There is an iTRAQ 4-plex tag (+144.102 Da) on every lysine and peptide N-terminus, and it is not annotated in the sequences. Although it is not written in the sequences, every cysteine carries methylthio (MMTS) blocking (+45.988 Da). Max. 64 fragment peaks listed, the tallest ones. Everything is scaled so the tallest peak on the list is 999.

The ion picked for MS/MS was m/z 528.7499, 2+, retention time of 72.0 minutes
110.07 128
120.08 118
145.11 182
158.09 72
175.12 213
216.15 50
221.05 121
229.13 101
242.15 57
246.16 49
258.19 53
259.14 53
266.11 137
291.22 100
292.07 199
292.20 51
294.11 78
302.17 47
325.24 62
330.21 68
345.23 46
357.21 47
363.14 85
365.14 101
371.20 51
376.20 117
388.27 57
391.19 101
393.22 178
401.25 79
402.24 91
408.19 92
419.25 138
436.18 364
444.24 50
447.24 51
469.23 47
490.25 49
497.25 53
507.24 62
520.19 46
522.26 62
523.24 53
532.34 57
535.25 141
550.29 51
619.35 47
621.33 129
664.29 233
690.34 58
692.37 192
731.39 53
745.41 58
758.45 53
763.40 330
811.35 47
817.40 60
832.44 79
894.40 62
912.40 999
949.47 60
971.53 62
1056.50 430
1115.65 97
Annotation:
m/z 120.08: Imm-F
m/z 145.11: intact tag
m/z 158.09: y1-NH3+
m/z 175.12: y1+
m/z 229.13: y2-NH3+
m/z 242.15: int AAV
m/z 266.11: a1+
m/z 294.11: b1+
m/z 302.17: y5-H2O++
m/z 365.14: b2+
m/z 376.20: y3-NH3+
m/z 393.22: y3+
m/z 408.19: a3+
m/z 436.18: b3+
m/z 522.26: y4+
m/z 535.25: b4+
m/z 621.33: y5+
m/z 664.29: b5+
m/z 692.37: y6+
m/z 745.41: y7-H2O+
m/z 763.40: y7+
m/z 811.35: b6+
m/z 1056.50: precursor+
Candidates, best first:
#1 CAAVEFAR (99%)
Mods: only the fixed ones
Calculated monoisotopic mass: 1055.5014 Da
Precursor mass error: -15.3 ppm
Cleavages seen: 7 of 7
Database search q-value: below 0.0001
Precursor neutral mass: 1055.485 Da

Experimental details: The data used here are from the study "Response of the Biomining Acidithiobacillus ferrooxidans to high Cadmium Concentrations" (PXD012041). Sample organism: Acidithiobacillus ferrooxidans ATCC 53993. Conditions of this sample: strain: ATCC 53993; material: cells; itraq mix: control (114), adapted to 100 mM CdSO4 (115), 60 min shock in 75 mM CdSO4 (116). Proteins were subjected to digestion with trypsin. Instrument for these spectra: TripleTOF 5600.